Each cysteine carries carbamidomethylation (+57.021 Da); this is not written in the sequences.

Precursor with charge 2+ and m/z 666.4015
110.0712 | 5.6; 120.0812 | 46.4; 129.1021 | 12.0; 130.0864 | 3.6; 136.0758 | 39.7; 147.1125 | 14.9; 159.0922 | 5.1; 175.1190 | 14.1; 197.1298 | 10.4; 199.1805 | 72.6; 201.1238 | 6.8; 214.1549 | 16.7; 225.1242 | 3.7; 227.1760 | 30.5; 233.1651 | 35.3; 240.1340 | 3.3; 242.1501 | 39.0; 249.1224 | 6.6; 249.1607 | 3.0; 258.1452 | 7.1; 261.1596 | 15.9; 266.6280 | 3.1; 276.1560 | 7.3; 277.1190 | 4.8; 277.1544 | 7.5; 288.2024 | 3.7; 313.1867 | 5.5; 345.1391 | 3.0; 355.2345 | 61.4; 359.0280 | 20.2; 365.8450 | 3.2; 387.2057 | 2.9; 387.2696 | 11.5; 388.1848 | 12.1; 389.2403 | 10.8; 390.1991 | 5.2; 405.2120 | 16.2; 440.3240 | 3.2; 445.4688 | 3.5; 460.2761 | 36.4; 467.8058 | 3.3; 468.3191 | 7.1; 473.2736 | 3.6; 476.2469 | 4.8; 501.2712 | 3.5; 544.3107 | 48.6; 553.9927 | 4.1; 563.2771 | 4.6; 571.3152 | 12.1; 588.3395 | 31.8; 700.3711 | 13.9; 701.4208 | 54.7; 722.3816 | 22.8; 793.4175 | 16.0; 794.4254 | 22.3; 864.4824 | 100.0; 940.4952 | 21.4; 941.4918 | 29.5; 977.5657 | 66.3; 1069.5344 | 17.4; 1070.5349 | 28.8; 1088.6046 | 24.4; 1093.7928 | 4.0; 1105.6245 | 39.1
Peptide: LLQLYLQALEK - 0.99
Elemental formula: C63H106N14O17
Explained intensity: 64%
Protein match: DNA fragmentation factor subunit alpha (DFFA, O00273)
Location: 191-201
Taxon: Homo sapiens
Observed mass: 1330.788 Da
Peaks accounted for: 147.11 = y1 +K, 276.16 = y2 +E, 389.24 = y3 +L, 460.28 = y4 +A, 588.34 = y5 +Q, 701.42 = y6 +L, 864.48 = y7 +Y, 977.57 = y8 +L, 1105.62 = y9 +Q, 227.18 = b2 +LL, 355.23 = b3 +Q, 468.32 = b4 +L, 129.10 = y1-H2O, 130.09 = y1-NH3, 258.15 = y2-H2O, 571.32 = y5-NH3, 1088.60 = y9-NH3, 544.31 = y9-H2O++, 199.18 = a2, 440.32 = a4, 214.15 = int(LQ-CO), 242.15 = int(LQ), 249.16 = int(LY-CO), 277.15 = int(LY), 313.19 = int(LQA), 405.21 = int(QLY), 136.08 = imm(Y)

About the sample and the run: Biological source: Homo sapiens. The fragmentation method was HCD.